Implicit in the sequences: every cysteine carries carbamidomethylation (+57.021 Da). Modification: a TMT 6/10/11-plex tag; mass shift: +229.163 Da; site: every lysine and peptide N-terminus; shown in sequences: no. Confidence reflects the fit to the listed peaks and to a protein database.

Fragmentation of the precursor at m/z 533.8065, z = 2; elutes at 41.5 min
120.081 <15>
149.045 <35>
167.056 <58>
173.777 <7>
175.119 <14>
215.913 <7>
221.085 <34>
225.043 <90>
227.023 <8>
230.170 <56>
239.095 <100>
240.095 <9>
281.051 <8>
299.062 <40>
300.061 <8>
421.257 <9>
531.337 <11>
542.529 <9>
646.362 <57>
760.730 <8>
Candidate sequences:
#1 SLTDVFR, 85%
Error: -3.5 ppm
Taxon: Danio rerio
Order not fixed by the main ion series: S1-T3, V5-F6
Fragment matches: y1 +R (175.119), y3 +VF (421.257), b3 +SLT (531.337), b4 +D (646.362), immonium F (120.081), tag ion (230.170)

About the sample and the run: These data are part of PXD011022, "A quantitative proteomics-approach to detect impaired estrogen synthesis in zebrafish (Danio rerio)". Sampled organism(s): Danio rerio. The sample: material: testis; time: 21 days exposure. For digestion, trypsin was used. Spectrometer: Q Exactive.